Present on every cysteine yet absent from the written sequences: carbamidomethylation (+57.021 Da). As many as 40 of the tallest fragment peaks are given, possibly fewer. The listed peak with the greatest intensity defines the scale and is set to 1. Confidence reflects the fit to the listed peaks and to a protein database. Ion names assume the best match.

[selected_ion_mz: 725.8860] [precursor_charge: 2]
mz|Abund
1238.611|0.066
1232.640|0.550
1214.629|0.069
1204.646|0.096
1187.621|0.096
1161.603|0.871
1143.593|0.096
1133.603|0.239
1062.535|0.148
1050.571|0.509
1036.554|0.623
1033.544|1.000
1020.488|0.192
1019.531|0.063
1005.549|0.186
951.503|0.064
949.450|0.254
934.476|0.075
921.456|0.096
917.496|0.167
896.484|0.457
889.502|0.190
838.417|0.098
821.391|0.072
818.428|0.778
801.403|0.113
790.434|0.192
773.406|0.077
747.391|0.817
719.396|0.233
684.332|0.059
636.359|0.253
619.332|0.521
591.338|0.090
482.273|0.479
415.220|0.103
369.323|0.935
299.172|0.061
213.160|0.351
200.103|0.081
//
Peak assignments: 213.16 = b(2)+, 299.17 = QAV internal, 415.22 = b(4)+, 482.27 = DPRI internal, 619.33 = PRIDH internal, 747.39 = PRIDHQ internal, 896.48 = b(8)+, 1005.55 = a(9)+, 1019.53 = y(9)-NH3+, 1033.54 = b(9)+, 1036.55 = y(9)+, 1133.60 = a(10)+, 1143.59 = b(10)-H2O+, 1161.60 = b(10)+, 1204.65 = a(11)+, 1214.63 = b(11)-H2O+, 1232.64 = b(11)+, 1238.61 = y(11)+
Top candidate: VISDPRIDHQAVT - almost certain, 99%
Formula: C62H103N19O21
Theoretical neutral mass: 1449.7576 Da
Matched intensity: 58%
From protein: Small ribosomal subunit protein uS2 (rps-0, P46769)
Location: 123-135
Protein's organism: Caenorhabditis elegans

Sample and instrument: Biological source: Caenorhabditis elegans. Recorded for this sample: strain: syp-4::ha(ie29); gfp::cosa-1(meIs8); genotype: HA-tagged SYP-4, GFP-tagged COSA-1; material: meiotic nuclei from germline; time: young adult (48 hours after L1); medium: peptone-enriched nematode growth medium with E. coli OP50; treatment: bait: anti-HA antibody (SYP-4::HA); extract: anti-HA immunoprecipitation, in-gel digestion. Digest: chymotrypsin.